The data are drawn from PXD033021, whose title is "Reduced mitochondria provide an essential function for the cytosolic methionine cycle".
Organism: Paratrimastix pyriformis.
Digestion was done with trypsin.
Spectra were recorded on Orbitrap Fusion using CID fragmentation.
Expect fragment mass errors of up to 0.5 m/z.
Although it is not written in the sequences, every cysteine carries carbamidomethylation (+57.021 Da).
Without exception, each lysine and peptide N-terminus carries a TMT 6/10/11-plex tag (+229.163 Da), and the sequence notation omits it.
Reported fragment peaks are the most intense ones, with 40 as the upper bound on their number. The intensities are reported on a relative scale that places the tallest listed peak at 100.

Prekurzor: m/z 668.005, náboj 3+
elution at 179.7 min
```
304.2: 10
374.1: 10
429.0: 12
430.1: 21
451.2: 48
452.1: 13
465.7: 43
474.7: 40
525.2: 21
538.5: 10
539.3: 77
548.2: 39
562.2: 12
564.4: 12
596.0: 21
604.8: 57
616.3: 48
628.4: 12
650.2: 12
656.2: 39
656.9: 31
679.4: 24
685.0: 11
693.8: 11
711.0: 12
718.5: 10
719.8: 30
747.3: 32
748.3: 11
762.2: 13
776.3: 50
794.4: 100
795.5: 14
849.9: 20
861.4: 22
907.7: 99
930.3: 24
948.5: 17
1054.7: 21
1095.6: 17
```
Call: AMAIMNSFIN(+0.98)DIFER
Posterior probability: 99%
Runners-up: -
Calculated mass: 2000.9903 Da
Matched intensity: 81%
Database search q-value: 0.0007
Source protein: Histone H2B (PAPYR_3997, A0ABQ8UJD0)
Protein positions: 60-74
Species: Paratrimastix pyriformis
Residues whose order the peaks leave open: A1-I4, E14-R15
Matched peaks:
| m/z | ion |
|---|---|
| 304.2 | y2 +ER |
| 451.2 | y3 +F |
| 564.4 | y4 +I |
| 679.4 | y5 +D |
| 794.4 | y6 +N(+0.98) |
| 907.7 | y7 +I |
| 1054.7 | y8 +F |
| 628.4 | y10++ +NS |
| 693.8 | y11++ +M |
| 616.3 | b4 |
| 747.3 | b5 +M |
| 861.4 | b6 +N |
| 948.5 | b7 +S |
| 474.7 | b7++ |
| 1095.6 | b8 +F |
| 548.2 | b8++ |
| 604.8 | b9++ +I |
| 719.8 | b11++ +N(+0.98)D |
| 776.3 | b12++ +I |
| 849.9 | b13++ +F |
| 685.0 | y11-H2O++ |
| 465.7 | b7-H2O++ |
| 539.3 | b8-H2O++ |
| 596.0 | b9-H2O++ |
| 711.0 | b11-H2O++ |
| 452.1 | y3 M+1 |
| 748.3 | b5 M+1 |
| 795.5 | y6 M+1 |